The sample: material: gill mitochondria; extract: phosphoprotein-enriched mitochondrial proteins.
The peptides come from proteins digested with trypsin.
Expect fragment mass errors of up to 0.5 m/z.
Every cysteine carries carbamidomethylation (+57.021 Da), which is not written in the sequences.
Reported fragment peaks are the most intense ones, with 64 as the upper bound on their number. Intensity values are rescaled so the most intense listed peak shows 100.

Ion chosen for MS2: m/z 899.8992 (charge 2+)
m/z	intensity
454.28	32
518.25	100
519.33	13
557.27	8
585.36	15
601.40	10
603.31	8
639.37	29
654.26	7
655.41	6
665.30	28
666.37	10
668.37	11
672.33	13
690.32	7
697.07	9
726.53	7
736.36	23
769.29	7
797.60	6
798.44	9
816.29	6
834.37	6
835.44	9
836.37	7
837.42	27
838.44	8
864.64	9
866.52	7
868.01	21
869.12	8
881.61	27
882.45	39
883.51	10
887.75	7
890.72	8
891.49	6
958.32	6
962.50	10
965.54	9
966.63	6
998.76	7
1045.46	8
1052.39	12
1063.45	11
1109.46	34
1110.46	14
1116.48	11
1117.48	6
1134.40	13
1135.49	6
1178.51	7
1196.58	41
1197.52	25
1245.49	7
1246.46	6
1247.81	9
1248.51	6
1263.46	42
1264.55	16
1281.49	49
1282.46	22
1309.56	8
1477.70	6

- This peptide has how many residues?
  A total of 17 residues.

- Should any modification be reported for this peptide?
  Yes: oxidation on M13 and oxidation on M16.

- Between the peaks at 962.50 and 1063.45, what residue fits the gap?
  Measured gap 100.95 versus residue mass 101.05: a match to threonine (T).

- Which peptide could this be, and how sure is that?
  #1 SDDATLSGSQTAM[+15.9949]PVM[+15.9949]R (prob. 99%)

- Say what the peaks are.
  518.25 -> y4; 665.30 -> y5; 736.36 -> y6; 837.42 -> y7; 965.54 -> y8; 1052.39 -> y9; 1109.46 -> y10; 1196.58 -> y11; 1309.56 -> y12; 603.31 -> b6; 690.32 -> b7; 834.37 -> b9; 962.50 -> b10; 1063.45 -> b11; 1134.40 -> b12; 1281.49 -> b13; 1477.70 -> b15; 1178.51 -> y11-H2O; 585.36 -> b6-H2O; 672.33 -> b7-H2O; 816.29 -> b9-H2O; 1045.46 -> b11-H2O; 1116.48 -> b12-H2O; 1263.46 -> b13-H2O; 519.33 -> y4+i; 666.37 -> y5+i; 838.44 -> y7+i; 966.63 -> y8+i; 1110.46 -> y10+i; 1135.49 -> b12+i; 1197.52 -> y11+i; 1264.55 -> b13-H2O+i; 1282.46 -> b13+i

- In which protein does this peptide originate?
  methylmalonate-semialdehyde dehydrogenase (CoA acylating) (CGI_10016140, K1R252), residues 509 to 525; it is shared, with other genes numbering 7.

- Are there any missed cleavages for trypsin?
  It has none.

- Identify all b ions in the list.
  b6, b7, b9, b10, b11, b12, b13 and b15.